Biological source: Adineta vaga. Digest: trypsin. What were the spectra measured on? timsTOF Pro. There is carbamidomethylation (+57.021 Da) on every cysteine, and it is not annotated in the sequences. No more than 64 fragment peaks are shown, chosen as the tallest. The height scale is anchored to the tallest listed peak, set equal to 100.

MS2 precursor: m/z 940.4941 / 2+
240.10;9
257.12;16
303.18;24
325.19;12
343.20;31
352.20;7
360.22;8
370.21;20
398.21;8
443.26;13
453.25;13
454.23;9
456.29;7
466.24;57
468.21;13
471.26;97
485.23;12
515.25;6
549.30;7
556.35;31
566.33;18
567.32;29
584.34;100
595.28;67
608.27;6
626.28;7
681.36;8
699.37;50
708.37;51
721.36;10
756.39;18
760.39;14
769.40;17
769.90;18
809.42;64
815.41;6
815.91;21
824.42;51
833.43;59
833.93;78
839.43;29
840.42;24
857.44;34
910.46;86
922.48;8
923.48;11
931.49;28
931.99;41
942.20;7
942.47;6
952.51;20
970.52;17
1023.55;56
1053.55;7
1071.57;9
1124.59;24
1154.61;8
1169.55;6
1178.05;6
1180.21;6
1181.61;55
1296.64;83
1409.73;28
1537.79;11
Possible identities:
1) TLQQIDGTLTTLEYQR (confident)
Modifications: none | Molecular formula: C81H134N22O29 | Calculated monoisotopic mass: 1878.9687 Da | Error: +2.6 ppm | Explained intensity: 87% | Backbone bonds with an ion: 13 of 15 | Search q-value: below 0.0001 | Neutral mass: 1878.974 Da | Residues whose order the peaks leave open: T1-L2, Q15-R16
Assigned peaks: internal QQ (257.12); y2 (303.18); b3-H2O (325.19); b3 (343.20); internal LQQ (370.21); a4 (443.26); b4-H2O (453.25); b4-NH3 (454.23); y3 (466.24); b4 (471.26); internal QQID (485.23); a5 (556.35); b5-H2O (566.33); b5 (584.34); y4 (595.28); b6-H2O (681.36); b6 (699.37); y5 (708.37); b7 (756.39); y13-H2O^2+ (760.39); y13^2+ (769.40); y13^2+ M+1 (769.90); y6 (809.42); y14-H2O^2+ (824.42); y14^2+ (833.43); y14^2+ M+1 (833.93); b8-H2O (839.43); b8 (857.44); y7 (910.46); p-H2O^2+ (931.49); p-NH3^2+ (931.99); b9-H2O (952.51); b9 (970.52); y8 (1023.55); b10-H2O (1053.55); b10 (1071.57); y9 (1124.59); b11-H2O (1154.61); y10 (1181.61); y11 (1296.64); y12 (1409.73); y13 (1537.79)